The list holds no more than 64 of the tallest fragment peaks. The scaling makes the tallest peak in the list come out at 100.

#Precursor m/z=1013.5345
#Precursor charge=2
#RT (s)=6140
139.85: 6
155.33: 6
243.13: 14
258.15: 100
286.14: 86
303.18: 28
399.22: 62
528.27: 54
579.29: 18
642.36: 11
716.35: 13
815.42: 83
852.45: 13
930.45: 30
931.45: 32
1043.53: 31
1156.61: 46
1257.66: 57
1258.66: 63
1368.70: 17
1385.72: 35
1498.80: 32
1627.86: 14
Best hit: (+57.02)-DLLELQTLIDVHFEQR
Estimated confidence: medium, 70%
Other candidates: none in contention
Measured neutral mass: 2025.054 Da
Fragment annotation:
int(LE): 243.13
a2: 258.15
b2: 286.14
y2: 303.18
b3: 399.22
b4: 528.27
y4: 579.29
y5: 716.35
y6: 815.42
b7-H2O: 852.45
y7: 930.45
y7 isotope: 931.45
y8: 1043.53
y9: 1156.61
y10: 1257.66
y10 isotope: 1258.66
y11-NH3: 1368.70
y11: 1385.72
y12: 1498.80
y13: 1627.86

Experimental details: Material from Mus musculus was analysed. Sample details: material: soleus muscle fiber sarcoplasm, laser-microdissected; extract: tryptic digest. The peptides result from digestion with trypsin. Instrument for these spectra: Q Exactive.